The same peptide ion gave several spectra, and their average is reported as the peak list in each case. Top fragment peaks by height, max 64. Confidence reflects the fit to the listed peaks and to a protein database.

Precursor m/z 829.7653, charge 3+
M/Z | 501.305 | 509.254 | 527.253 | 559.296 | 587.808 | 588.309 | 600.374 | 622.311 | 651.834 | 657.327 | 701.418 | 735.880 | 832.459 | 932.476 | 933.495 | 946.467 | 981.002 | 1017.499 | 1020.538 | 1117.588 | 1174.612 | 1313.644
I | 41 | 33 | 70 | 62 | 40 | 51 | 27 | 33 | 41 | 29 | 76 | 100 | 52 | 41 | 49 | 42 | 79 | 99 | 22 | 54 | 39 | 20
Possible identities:
#1 LFEHPPPQAPAGAGPSTMTVTRPK, probability 99%
Calculated monoisotopic mass: 2486.2740 Da
Intensity explained: 93%
Marked peaks: [(501.305, "y4+"), (600.374, "y5+"), (701.418, "y6+"), (832.459, "y7+"), (1020.538, "y9+"), (1117.588, "y10+"), (559.296, "y10++"), (1174.612, "y11+"), (587.808, "y11++"), (651.834, "y13++"), (735.880, "y15++"), (932.476, "y19++"), (981.002, "y20++"), (527.253, "b4+"), (946.467, "b8+"), (1017.499, "b9+"), (509.254, "b9++"), (1313.644, "b13+"), (657.327, "b13++"), (588.309, "internal PPPQAP")]

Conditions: The sample was taken from Zea mays. Fragmented using CID.